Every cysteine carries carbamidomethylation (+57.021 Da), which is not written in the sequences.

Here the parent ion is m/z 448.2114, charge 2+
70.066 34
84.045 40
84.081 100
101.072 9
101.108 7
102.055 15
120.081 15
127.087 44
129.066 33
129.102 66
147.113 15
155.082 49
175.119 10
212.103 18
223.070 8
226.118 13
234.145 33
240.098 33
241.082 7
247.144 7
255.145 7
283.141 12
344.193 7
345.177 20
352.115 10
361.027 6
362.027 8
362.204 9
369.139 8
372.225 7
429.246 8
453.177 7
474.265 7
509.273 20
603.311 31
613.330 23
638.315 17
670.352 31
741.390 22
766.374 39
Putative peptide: EQEFQSK (prob. 0.99)
PTMs: none; Calculated monoisotopic mass: 894.4083 Da; Precursor error: -0.1 ppm; Bonds covered: 6 of 6; Protein: V-type proton ATPase subunit G 2 (Atp6v1g2, Q9WTT4); Residues: 52-58; Order not fixed by the main ion series: none
Peak annotations: {"84.045": "Imm-E-H2O", "84.081": "Imm-K-NH3", "101.072": "Imm-Q", "101.108": "Imm-K", "102.055": "a1", "120.081": "Imm-F", "129.102": "y1-H2O", "147.113": "y1", "234.145": "y2", "240.098": "b2-H2O", "241.082": "b2-NH3", "344.193": "y3-H2O", "345.177": "y3-NH3", "362.204": "y3", "369.139": "b3-H2O", "509.273": "y4", "638.315": "y5", "766.374": "y6"}

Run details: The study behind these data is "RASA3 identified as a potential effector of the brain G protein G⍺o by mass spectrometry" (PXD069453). The sample under study is from Mus musculus. Recorded for this sample: material: whole brain lysate immunoprecipitate; treatment: control IgG IP; extract: gel plug in-gel tryptic digest. The digestion used trypsin. Instrument used: Q Exactive Plus.